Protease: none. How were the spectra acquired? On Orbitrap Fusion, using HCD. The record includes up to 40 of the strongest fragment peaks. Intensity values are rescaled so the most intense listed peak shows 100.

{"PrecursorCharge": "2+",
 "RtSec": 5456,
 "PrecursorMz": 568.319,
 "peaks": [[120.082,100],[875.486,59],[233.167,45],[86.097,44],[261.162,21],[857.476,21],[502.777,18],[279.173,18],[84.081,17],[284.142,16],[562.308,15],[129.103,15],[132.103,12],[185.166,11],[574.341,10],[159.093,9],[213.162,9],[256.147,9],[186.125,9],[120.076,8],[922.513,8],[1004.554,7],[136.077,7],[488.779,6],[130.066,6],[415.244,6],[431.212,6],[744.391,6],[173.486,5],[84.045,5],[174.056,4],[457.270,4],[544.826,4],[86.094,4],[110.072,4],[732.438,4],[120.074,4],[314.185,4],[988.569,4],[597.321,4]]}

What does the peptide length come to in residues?
Number of residues: 9.

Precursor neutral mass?
1134.623 Da; that is (m/z − 1.00728) times 2.

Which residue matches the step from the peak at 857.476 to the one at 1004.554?
The residue matching the gap of 147.078 is phenylalanine (F), residue mass 147.068.

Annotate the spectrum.
84.045 -> immonium Q-NH3, 84.081 -> immonium K-NH3, 86.097 -> immonium L/I, 120.082 -> immonium F, 132.103 -> y1, 159.093 -> immonium W, 186.125 -> internal GK, 233.167 -> a2, 256.147 -> internal PW-CO, 261.162 -> b2, 279.173 -> y2, 284.142 -> internal PW, 314.185 -> internal GKQ, 431.212 -> internal PWF, 502.777 -> b8^2, 562.308 -> y4, 574.341 -> b5, 857.476 -> b7, 875.486 -> y7, 988.569 -> y8, 1004.554 -> b8

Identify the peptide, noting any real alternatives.
FLGKQPWFL, near certain, 99%

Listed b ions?
b2, b5, b7 and b8.

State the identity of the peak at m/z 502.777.
m/z 502.777 is labelled b8^2, which refers to the first 8 residues (FLGKQPWF), charge 2+.